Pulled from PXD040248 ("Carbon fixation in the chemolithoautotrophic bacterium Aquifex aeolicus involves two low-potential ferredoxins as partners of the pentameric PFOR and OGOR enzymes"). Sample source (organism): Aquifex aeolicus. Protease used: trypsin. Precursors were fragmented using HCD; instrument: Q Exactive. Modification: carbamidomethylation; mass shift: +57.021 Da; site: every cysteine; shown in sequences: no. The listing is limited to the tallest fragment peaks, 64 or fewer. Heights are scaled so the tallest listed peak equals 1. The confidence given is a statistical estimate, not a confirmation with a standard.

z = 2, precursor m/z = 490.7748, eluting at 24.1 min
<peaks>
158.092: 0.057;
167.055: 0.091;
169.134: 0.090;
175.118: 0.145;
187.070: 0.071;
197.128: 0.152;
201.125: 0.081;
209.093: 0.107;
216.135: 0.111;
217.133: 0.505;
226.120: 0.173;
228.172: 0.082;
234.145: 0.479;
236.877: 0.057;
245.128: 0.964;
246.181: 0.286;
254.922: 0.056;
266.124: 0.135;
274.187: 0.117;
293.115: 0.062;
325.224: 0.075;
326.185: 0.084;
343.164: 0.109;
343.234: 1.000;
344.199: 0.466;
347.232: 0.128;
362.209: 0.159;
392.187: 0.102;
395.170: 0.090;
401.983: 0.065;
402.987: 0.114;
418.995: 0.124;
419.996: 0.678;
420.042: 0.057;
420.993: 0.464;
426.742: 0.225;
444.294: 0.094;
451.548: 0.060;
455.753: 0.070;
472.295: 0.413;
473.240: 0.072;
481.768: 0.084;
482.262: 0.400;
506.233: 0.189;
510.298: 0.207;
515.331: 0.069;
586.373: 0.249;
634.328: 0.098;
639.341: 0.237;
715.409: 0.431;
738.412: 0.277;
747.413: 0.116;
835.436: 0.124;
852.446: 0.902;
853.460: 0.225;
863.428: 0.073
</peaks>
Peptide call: KNVEYLSK - 99%
Mods: none | Calculated monoisotopic mass: 979.5338 Da | Precursor error: +1.2 ppm | Backbone bonds with an ion: 5 of 7 | Source protein: Thiol:disulfide interchange protein (dsbC, O67863) | Location: 199-206 | Protein's organism: Aquifex aeolicus | Stretches of unproven order: K1-N2, S7-K8
Identified fragments:
<peaks>
158.092: 0.057 [?];
167.055: 0.091 [?];
169.134: 0.090 [?];
175.118: 0.145 [?];
187.070: 0.071 [?];
197.128: 0.152 [?];
201.125: 0.081 [?];
209.093: 0.107 [?];
216.135: 0.111 [y2-H2O];
217.133: 0.505 [?];
226.120: 0.173 [b2-NH3];
228.172: 0.082 [?];
234.145: 0.479 [y2];
236.877: 0.057 [?];
245.128: 0.964 [?];
246.181: 0.286 [?];
254.922: 0.056 [?];
266.124: 0.135 [?];
274.187: 0.117 [?];
293.115: 0.062 [?];
325.224: 0.075 [?];
326.185: 0.084 [?];
343.164: 0.109 [internal NVE];
343.234: 1.000 [?];
344.199: 0.466 [?];
347.232: 0.128 [y3];
362.209: 0.159 [?];
392.187: 0.102 [internal VEY];
395.170: 0.090 [?];
401.983: 0.065 [?];
402.987: 0.114 [?];
418.995: 0.124 [?];
419.996: 0.678 [?];
420.042: 0.057 [?];
420.993: 0.464 [?];
426.742: 0.225 [?];
444.294: 0.094 [?];
451.548: 0.060 [?];
455.753: 0.070 [?];
472.295: 0.413 [?];
473.240: 0.072 [?];
481.768: 0.084 [?];
482.262: 0.400 [parent-NH3++];
506.233: 0.189 [internal NVEY];
510.298: 0.207 [y4];
515.331: 0.069 [?];
586.373: 0.249 [?];
634.328: 0.098 [b5];
639.341: 0.237 [y5];
715.409: 0.431 [?];
738.412: 0.277 [y6];
747.413: 0.116 [b6];
835.436: 0.124 [y7-NH3];
852.446: 0.902 [?];
853.460: 0.225 [?];
863.428: 0.073 [?]
</peaks>